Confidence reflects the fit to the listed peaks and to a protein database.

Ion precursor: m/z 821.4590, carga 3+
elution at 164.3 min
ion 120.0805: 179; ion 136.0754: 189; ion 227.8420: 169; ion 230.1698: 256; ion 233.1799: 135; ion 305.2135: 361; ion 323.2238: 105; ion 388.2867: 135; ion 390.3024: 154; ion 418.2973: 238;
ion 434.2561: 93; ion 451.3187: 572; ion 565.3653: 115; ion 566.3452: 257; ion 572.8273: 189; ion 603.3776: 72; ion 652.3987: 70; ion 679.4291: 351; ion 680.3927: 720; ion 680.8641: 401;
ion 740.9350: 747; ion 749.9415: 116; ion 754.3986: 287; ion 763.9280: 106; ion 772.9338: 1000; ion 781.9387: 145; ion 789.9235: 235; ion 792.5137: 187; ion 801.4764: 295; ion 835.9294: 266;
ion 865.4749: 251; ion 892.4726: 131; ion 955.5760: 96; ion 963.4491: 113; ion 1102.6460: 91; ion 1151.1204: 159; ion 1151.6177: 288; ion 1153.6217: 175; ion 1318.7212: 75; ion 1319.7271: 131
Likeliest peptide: [+304.2071]-EK[+304.2071]YDTDFYILDK[+304.2071] (99%)
Modifications: a TMTpro tag on the N-terminus, a TMTpro tag on K2 and a TMTpro tag on K12 | Molecular formula: C96[13C]21H179N17[15N]6O33 | Mass error: -0.4 ppm | Bonds covered: 8 of 11 | Source protein: Aspartate--tRNA ligase, cytoplasmic (DARS1, P14868) | Position in protein: 382-393 | Taxon: Homo sapiens | Residues the ladder does not order: K2-D4, T5-D6
Assigned peaks: [(120.0805, "Imm-F"), (136.0754, "Imm-Y"), (305.2135, "cleaved tag"), (434.2561, "b1+"), (451.3187, "y1+"), (566.3452, "y2+"), (572.8273, "b4++"), (679.4291, "y3+"), (680.8641, "b6++"), (754.3986, "b7++"), (792.5137, "y4+"), (835.9294, "b8++"), (892.4726, "b9++"), (955.5760, "y5+"), (1102.6460, "y6+"), (1318.7212, "y8+")]

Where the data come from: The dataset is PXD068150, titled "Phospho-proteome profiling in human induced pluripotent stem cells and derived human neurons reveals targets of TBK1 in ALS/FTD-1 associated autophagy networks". Material from Homo sapiens was analysed. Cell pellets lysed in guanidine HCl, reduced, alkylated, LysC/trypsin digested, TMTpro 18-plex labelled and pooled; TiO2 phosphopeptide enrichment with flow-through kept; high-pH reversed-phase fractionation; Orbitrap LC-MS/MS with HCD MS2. Sample details: method: TMTpro 18-plex, Orbitrap HCD MS2. Digestion: trypsin. Peptides were fragmented with HCD.